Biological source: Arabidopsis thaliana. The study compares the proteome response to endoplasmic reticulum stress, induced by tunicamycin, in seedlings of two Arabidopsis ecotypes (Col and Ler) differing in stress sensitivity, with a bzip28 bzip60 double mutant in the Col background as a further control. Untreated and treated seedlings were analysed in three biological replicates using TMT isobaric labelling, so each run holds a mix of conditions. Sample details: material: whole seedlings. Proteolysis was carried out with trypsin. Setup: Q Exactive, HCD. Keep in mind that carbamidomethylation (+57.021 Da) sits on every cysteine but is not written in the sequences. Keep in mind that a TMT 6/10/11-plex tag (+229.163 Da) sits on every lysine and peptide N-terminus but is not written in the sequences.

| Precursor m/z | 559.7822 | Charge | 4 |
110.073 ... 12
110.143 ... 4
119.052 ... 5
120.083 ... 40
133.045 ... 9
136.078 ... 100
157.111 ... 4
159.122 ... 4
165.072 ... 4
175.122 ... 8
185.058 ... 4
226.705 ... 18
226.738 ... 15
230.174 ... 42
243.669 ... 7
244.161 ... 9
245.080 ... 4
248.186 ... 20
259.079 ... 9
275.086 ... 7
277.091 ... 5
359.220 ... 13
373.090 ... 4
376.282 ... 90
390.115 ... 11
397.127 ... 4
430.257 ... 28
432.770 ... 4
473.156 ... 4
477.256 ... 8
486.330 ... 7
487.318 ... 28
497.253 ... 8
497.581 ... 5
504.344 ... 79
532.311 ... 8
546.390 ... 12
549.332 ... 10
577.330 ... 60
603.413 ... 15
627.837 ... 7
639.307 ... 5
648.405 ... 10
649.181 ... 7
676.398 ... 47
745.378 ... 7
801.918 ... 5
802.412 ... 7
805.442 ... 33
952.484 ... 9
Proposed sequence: EAFVEM(+15.99)CNDEYVQK
Confidence: 99%
Mods: oxidation on M6
Mass error: +18.0 ppm
Cleavages seen: 9 of 13
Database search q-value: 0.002
From protein: Geranylgeranyl diphosphate reductase, chloroplastic (CHLP, Q9CA67)
Location: 409-422
Neutral mass: 2235.100 Da
Order not fixed by the main ion series: C7-Y11
Matched peaks: {"imm Y": 136.078, "y1+": 376.282, "y2+": 504.344, "b3+": 577.330, "b4+": 676.398, "tag ion": 230.174, "imm F": 120.083, "b5+": 805.442, "b2+": 430.257, "y2-NH3+": 487.318, "y3+": 603.413, "b1+": 359.220, "internal CND": 390.115, "a4+": 648.405, "a3+": 549.332, "imm C(cam)": 133.045, "internal EM(+15.99)-H2O": 259.079, "y2-NH3++": 244.161, "b6+": 952.484, "y2-H2O+": 486.330, "internal CN": 275.086, "internal EM(+15.99)": 277.091, "internal DE": 245.080}